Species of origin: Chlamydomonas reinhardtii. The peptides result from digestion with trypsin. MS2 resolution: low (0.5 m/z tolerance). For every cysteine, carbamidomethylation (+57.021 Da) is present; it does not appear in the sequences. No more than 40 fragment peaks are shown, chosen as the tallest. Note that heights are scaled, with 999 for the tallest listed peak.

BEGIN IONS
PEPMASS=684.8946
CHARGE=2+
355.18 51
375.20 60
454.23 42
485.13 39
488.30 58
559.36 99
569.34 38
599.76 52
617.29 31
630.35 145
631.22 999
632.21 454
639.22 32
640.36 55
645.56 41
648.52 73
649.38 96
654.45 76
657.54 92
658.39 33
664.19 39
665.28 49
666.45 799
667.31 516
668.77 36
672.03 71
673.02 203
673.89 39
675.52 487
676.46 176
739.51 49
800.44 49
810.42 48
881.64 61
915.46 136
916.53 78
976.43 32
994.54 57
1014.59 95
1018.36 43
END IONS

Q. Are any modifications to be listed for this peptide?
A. None.

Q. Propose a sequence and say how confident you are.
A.
1. VAALVDGLAALEAR (firm)

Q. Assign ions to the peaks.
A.
- 675.52: p-H2O^2
- 630.35: y6
- 915.46: y9
- 559.36: y5
- 1014.59: y10
- 916.53: y9 13C
- 881.64: b10
- 375.20: y3
- 488.30: y4
- 994.54: b11
- 355.18: b4
- 800.44: y8
- 739.51: b8
- 810.42: b9
- 454.23: b5
- 569.34: b6